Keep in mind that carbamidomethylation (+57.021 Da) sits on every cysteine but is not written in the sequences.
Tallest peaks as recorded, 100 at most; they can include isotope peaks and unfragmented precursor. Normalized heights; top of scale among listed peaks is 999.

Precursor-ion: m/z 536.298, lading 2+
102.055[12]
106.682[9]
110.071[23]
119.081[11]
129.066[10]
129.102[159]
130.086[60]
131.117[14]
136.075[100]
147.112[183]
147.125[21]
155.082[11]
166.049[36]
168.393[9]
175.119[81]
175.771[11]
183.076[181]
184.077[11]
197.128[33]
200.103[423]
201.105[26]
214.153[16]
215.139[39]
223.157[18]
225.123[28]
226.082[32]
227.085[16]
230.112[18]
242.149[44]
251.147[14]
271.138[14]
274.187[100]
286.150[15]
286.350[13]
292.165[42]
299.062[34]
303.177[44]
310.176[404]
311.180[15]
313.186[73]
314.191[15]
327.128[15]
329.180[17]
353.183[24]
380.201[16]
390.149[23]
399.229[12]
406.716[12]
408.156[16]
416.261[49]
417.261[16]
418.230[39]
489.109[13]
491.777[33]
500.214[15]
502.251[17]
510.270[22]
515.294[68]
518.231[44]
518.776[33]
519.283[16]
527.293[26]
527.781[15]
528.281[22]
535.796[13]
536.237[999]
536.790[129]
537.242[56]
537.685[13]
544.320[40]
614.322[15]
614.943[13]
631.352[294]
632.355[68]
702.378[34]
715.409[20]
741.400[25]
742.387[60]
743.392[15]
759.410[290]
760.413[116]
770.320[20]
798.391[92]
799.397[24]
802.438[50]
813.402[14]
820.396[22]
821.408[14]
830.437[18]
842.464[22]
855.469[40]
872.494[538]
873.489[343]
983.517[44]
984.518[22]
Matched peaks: 175.12 = y1; 303.18 = y2; 416.26 = y3; 544.32 = y4; 631.35 = y5; 759.41 = y6; 872.49 = y7; 200.10 = b2; 313.19 = b3; 528.28 = b5; 286.15 = y2-17; 614.32 = y5-17; 741.40 = y6-18; 742.39 = y6-17; 855.47 = y7-17; 983.52 = y8-17; 491.78 = y8-18^2+; 183.08 = b2-17; 510.27 = b5-18; 527.29 = p-18^2+; 527.78 = p-17^2+; 214.15 = internal-QL-28; 242.15 = internal-QL; 329.18 = internal-LQS; 184.08 = b2-17 iso1; 201.11 = b2 iso1; 314.19 = b3 iso1; 417.26 = y3 iso1; 632.36 = y5 iso1; 743.39 = y6-17 iso1; 760.41 = y6 iso1; 984.52 = y8-17 iso1
First choice: AQLQSQLQR
Posterior probability: 99%
Molecular formula: C44H78N16O15
Calculated monoisotopic mass: 1070.5833 Da
From protein: Rootletin (CROCC, Q5TZA2)
Position in protein: 1014-1022
Protein's organism: Homo sapiens
Order taken from the database: A1-Q2

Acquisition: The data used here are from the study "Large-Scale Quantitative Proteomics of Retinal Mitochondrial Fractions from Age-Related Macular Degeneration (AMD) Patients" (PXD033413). Sample: Homo sapiens. Experimental condition: material: retinal pigment epithelium, organelle-enriched fraction; clinical group: early AMD (Minnesota Grading System stage 2). Proteolysis was carried out with trypsin. Acquisition instrument: Orbitrap Fusion Lumos.